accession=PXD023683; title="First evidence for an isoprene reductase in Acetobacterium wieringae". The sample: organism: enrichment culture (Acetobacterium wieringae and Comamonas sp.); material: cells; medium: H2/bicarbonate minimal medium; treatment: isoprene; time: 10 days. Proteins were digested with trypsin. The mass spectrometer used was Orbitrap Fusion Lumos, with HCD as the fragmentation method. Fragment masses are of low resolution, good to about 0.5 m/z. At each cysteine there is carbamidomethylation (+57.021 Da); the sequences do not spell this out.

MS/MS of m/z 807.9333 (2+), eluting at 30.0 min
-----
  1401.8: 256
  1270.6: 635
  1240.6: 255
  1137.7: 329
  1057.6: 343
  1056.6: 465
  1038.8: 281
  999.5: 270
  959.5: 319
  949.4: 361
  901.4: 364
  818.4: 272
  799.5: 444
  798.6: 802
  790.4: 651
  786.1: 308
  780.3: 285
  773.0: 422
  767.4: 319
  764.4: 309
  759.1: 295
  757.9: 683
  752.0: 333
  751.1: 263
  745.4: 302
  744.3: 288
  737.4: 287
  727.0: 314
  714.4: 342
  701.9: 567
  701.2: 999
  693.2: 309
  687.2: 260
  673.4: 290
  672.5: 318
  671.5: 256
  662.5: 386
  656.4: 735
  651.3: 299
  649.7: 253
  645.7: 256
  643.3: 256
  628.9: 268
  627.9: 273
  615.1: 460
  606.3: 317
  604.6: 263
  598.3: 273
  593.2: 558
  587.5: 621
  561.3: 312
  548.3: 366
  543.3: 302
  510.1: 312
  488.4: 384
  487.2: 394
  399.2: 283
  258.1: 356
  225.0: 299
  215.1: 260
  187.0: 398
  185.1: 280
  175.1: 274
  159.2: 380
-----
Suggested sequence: TLTDKGDEVPALVEK
Probability: 99%
Calculated mass: 1613.8512 Da; Precursor error: +0.5 ppm; Explained intensity: 22%; Backbone bonds with an ion: 6 of 14
Peak annotations:
-----
  1401.8: 256 "none"
  1270.6: 635 "none"
  1240.6: 255 "b12+"
  1137.7: 329 "none"
  1057.6: 343 "y10+ isotope"
  1056.6: 465 "y10+"
  1038.8: 281 "none"
  999.5: 270 "y9+"
  959.5: 319 "b9+"
  949.4: 361 "none"
  901.4: 364 "none"
  818.4: 272 "none"
  799.5: 444 "none"
  798.6: 802 "none"
  790.4: 651 "none"
  786.1: 308 "none"
  780.3: 285 "none"
  773.0: 422 "none"
  767.4: 319 "none"
  764.4: 309 "none"
  759.1: 295 "none"
  757.9: 683 "none"
  752.0: 333 "none"
  751.1: 263 "none"
  745.4: 302 "none"
  744.3: 288 "none"
  737.4: 287 "y7-H2O+"
  727.0: 314 "none"
  714.4: 342 "none"
  701.9: 567 "none"
  701.2: 999 "y13++"
  693.2: 309 "none"
  687.2: 260 "none"
  673.4: 290 "none"
  672.5: 318 "none"
  671.5: 256 "none"
  662.5: 386 "none"
  656.4: 735 "y6+"
  651.3: 299 "none"
  649.7: 253 "none"
  645.7: 256 "none"
  643.3: 256 "none"
  628.9: 268 "none"
  627.9: 273 "none"
  615.1: 460 "none"
  606.3: 317 "none"
  604.6: 263 "none"
  598.3: 273 "b6-H2O+"
  593.2: 558 "y11++"
  587.5: 621 "none"
  561.3: 312 "none"
  548.3: 366 "none"
  543.3: 302 "none"
  510.1: 312 "none"
  488.4: 384 "none"
  487.2: 394 "none"
  399.2: 283 "none"
  258.1: 356 "none"
  225.0: 299 "none"
  215.1: 260 "b2+"
  187.0: 398 "a2+"
  185.1: 280 "none"
  175.1: 274 "none"
  159.2: 380 "none"
-----